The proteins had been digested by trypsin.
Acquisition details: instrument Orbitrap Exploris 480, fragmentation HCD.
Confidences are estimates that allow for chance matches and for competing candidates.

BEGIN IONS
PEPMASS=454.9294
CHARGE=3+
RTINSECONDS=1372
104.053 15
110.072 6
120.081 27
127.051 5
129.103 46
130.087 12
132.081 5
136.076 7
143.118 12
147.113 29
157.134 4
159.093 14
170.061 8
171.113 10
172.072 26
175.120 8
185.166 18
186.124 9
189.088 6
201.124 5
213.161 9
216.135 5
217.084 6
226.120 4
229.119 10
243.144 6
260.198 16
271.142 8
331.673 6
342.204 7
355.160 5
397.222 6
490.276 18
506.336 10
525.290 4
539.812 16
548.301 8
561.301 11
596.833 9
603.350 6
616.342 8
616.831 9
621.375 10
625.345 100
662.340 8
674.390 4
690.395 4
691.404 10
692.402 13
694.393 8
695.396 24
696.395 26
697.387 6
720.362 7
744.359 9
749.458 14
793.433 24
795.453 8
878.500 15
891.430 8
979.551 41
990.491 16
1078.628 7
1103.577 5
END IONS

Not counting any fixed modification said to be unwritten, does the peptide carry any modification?
Nope.

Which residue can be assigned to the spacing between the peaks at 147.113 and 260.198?
The residue mass of leucine or isoleucine (L/I) is 113.084, which matches the gap of 113.085.

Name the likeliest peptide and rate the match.
IGNVTEKDFVIK 99%

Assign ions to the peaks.
y1 147.113
y2 260.198
y4 506.336
y6 749.458
y7 878.500
y8 979.551
y8++ 490.276
y9++ 539.812
y10++ 596.833
y11++ 625.345
b2 171.113
b10 1103.577
y1-H2O 129.103
y1-NH3 130.087
y5-H2O 603.350
y11-H2O++ 616.342
y11-NH3++ 616.831
a2 143.118
int GN 172.072
int VI-CO 185.166
int VT 201.124
int VI 213.161
int GNV 271.142
immonium F 120.081